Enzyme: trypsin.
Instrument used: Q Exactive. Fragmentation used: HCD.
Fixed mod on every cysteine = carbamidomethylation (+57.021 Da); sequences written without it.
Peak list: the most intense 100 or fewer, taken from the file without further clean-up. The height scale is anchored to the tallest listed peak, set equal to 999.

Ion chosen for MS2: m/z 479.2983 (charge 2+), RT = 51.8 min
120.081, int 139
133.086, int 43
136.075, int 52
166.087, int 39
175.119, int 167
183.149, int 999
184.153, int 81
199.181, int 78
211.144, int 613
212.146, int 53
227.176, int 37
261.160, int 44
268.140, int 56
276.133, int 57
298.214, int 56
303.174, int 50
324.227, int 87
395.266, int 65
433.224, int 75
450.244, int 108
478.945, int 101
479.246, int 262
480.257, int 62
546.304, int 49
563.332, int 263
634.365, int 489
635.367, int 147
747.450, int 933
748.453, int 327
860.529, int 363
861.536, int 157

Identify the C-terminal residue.
Arginine [R].

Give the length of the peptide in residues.
Peptide length = 8 residues.

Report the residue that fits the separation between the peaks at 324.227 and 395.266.
The observed gap, 71.039, agrees with the residue mass of alanine (A), 71.037.

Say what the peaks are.
175.12 [y1 +R] | 303.17 [y2 +Q] | 450.24 [y3 +F] | 563.33 [y4 +L] | 634.37 [y5 +A] | 747.45 [y6 +L] | 860.53 [y7 +L] | 211.14 [b2 +PL] | 324.23 [b3 +L] | 395.27 [b4 +A] | 546.30 [y4-NH3] | 183.15 [a2] | 199.18 [internal LL-CO] | 227.18 [internal LL] | 261.16 [internal LF] | 276.13 [internal FQ] | 298.21 [internal LLA] | 120.08 [imm. F] | 184.15 [a2 iso1] | 212.15 [b2 iso1] | 635.37 [y5 iso1] | 748.45 [y6 iso1] | 861.54 [y7 iso1]

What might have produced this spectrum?
PLLALFQR - 99%

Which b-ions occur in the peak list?
b2, b3 and b4.

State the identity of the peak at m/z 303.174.
Identity of m/z 303.174: y2 - the last 2 residues (QR), charge 1+.

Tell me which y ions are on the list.
y1, y2, y3, y4, y5, y6 and y7.